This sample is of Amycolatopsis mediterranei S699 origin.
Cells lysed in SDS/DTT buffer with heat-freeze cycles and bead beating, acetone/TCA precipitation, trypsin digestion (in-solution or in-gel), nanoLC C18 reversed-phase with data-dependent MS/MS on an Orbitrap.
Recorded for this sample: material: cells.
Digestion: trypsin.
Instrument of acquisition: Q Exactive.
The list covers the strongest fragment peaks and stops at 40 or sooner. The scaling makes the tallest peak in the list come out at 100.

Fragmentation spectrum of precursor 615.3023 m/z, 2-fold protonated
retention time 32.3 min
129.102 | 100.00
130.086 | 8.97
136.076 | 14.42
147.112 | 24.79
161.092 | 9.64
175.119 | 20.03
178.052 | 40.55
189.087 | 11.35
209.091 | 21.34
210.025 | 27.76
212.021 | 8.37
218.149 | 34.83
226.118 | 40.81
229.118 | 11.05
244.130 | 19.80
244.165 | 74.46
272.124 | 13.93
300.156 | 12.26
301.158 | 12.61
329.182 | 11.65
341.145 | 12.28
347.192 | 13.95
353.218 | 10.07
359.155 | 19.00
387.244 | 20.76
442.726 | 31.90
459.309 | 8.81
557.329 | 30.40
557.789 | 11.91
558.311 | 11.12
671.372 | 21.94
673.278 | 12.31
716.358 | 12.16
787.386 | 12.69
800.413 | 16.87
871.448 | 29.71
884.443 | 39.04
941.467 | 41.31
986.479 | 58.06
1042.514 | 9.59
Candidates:
  DKDAENPLEAK | 99%
Modifications: none; Molecular formula: C51H84N14O21; Monoisotopic mass: 1228.5935 Da; Cleavages seen: 9 of 10; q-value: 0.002; Protein: Succinate--CoA ligase [ADP-forming] subunit beta (sucC, A0A9R0NRH5); Species: Amycolatopsis mediterranei; Observed mass: 1228.590 Da; Cleavage: one end was not made by the enzyme; Order not shown by the fragments: P7-L8
Peak labels:
129.102: y1-H2O
130.086: y1-NH3
147.112: y1
218.149: y2
226.118: b2-H2O
244.130: b2
329.182: y3-H2O
341.145: b3-H2O
347.192: y3
359.155: b3
557.329: y5
557.789: y10²⁺
671.372: y6
673.278: b6
800.413: y7
871.448: y8
986.479: y9